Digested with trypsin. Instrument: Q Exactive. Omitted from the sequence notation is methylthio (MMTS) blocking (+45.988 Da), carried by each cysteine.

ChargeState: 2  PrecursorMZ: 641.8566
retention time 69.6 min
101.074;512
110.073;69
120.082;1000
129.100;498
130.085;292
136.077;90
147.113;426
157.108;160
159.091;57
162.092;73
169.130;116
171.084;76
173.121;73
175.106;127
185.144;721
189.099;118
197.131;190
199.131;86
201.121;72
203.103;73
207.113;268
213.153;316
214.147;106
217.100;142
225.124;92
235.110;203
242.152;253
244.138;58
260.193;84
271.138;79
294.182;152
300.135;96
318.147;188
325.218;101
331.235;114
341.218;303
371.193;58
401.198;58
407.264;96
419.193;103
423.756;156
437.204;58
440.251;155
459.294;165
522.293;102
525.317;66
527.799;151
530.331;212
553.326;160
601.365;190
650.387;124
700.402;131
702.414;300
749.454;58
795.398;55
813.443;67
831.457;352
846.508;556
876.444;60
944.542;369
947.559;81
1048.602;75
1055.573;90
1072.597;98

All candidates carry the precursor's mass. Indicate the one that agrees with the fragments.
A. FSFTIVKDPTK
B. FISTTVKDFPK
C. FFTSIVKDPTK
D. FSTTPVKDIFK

The peptide is FSTTPVKDIFK (D). Matching the b and y ions to the spectrum gives 3 for A, 1 for B, 1 for C and 13 for D.

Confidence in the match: 99%
Fragment matches:
y1 147.113
y2 294.182
y3 407.264
y4 522.293
y5 650.387
y6 749.454
y7 846.508
y7^2 423.756
y8 947.559
y9 1048.602
b2 235.110
b4 437.204
b8 876.444
y1-NH3 130.085
b2-H2O 217.100
b3-H2O 318.147
b4-H2O 419.193
a2 207.113
PVKD internal 440.251
PVKDIF internal 700.402
immonium F 120.082